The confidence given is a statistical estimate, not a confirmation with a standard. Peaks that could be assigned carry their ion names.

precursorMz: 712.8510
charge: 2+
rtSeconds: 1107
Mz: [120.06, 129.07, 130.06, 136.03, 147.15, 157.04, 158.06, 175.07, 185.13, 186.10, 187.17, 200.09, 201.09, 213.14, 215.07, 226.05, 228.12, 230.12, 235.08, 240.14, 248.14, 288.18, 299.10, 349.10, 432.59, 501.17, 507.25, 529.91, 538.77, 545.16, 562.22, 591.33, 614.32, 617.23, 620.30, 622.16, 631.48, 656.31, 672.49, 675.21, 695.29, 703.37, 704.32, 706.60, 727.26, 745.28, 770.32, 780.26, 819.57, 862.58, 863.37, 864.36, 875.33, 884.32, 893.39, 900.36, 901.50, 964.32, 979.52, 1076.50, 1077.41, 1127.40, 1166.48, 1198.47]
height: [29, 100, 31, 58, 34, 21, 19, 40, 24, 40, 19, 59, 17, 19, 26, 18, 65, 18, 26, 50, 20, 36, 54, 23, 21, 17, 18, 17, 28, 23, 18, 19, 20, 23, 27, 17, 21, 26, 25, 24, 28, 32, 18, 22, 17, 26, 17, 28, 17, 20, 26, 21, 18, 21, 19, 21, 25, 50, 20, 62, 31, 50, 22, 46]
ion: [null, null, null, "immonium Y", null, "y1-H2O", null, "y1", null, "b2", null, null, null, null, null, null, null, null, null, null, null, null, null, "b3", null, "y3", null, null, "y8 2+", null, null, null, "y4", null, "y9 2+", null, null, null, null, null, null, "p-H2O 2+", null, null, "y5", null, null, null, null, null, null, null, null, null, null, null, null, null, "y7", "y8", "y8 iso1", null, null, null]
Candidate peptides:
1. NAYPDHIIYYR: 0.99
Mods: none | Theoretical neutral mass: 1423.6884 Da | Precursor mass error: -0.7 ppm | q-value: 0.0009

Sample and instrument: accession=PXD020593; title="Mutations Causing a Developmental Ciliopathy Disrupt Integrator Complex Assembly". Organisms in this study: Drosophila melanogaster and Homo sapiens. The study identifies INTS13 germline variants in families with an oral-facial-digital ciliopathy and tests how they affect Integrator complex assembly. These runs are affinity pull-downs from nuclear extracts of S2 cells expressing tagged wild-type INTS13, the two patient-derived INTS13 variants, or INTS15, compared with control pull-downs, to identify co-purifying Integrator subunits. Experimental condition: strain: S2. Proteins were subjected to digestion with trypsin. The instrument was Orbitrap Fusion. Fragment m/z values are accurate only to about 0.5.